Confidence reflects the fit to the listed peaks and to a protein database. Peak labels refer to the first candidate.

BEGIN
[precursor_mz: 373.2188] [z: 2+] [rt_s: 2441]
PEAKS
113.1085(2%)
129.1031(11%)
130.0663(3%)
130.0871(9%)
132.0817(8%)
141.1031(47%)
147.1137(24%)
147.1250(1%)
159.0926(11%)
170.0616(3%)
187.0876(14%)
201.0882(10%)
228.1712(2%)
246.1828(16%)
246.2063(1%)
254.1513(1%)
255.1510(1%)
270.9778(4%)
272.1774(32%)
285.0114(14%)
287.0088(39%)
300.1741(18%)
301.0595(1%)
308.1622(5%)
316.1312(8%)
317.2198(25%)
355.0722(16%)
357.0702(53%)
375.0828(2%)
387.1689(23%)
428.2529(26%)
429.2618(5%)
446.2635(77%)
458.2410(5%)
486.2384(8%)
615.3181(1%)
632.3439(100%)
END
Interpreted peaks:
- 147.1137: y1 +K
- 246.1828: y2 +V
- 317.2198: y3 +A
- 446.2635: y4 +E
- 632.3439: y5 +W
- 300.1741: b2 +LW
- 129.1031: y1-H2O
- 130.0871: y1-NH3
- 228.1712: y2-H2O
- 428.2529: y4-H2O
- 615.3181: y5-NH3
- 308.1622: y5-NH3++
- 272.1774: a2
- 201.0882: int EA
- 316.1312: int WE
- 387.1689: int WEA
- 486.2384: int WEAV
- 159.0926: imm W
Shortlist:
* LWEAVK	0.98
Modified residues: none
Formula: C36H56N8O9
Precursor mass error: +8.1 ppm
Intensity explained: 65%
Order not fixed by the main ion series: none

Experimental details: The sample under study is from Homo sapiens. Proteolysis was carried out with trypsin. The fragments were produced by HCD.